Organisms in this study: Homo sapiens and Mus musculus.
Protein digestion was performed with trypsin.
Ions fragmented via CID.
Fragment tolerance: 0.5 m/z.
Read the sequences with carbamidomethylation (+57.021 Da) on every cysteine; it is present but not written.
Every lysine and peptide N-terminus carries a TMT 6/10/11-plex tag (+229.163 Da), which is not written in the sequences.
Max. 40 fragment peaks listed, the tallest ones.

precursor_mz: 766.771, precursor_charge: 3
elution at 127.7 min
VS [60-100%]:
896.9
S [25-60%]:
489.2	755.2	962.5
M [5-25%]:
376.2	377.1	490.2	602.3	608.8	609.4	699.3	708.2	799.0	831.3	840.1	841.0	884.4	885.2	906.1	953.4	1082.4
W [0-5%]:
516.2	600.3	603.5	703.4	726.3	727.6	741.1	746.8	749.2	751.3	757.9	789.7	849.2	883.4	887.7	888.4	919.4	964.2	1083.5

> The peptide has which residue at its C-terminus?
K = lysine.

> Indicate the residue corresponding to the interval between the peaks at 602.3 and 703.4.
The residue matching the gap of 101.1 is threonine (T), residue mass 101.0.

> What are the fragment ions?
376.2 = y1 | 489.2 = y2 | 602.3 = y3 | 703.4 = y4 | 919.4 = y6 | 608.8 = y9^2+ | 516.2 = b3 | 726.3 = b5 | 884.4 = b7 | 1082.4 = b9 | 840.1 = b15-18^2+ | 708.2 = y11^2+ or b5-18 | 896.9 = b16-18^2+ or b16-17^2+ | 953.4 = a8 or b17-18^2+ | 377.1 = y1 13C | 490.2 = y2 13C | 885.2 = b7 13C | 1083.5 = b9 13C

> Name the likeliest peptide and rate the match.
QASPLGTPTPEADTTLLK [99%]

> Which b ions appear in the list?
b3, b5, b7 and b9.

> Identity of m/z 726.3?
Ion b5 is the peak at m/z 726.3: the first 5 residues (QASPL), charge 1+.

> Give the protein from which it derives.
GTP-binding protein REM 2 (Rem2, Q8VEL9, Mus musculus), residues 25 to 42.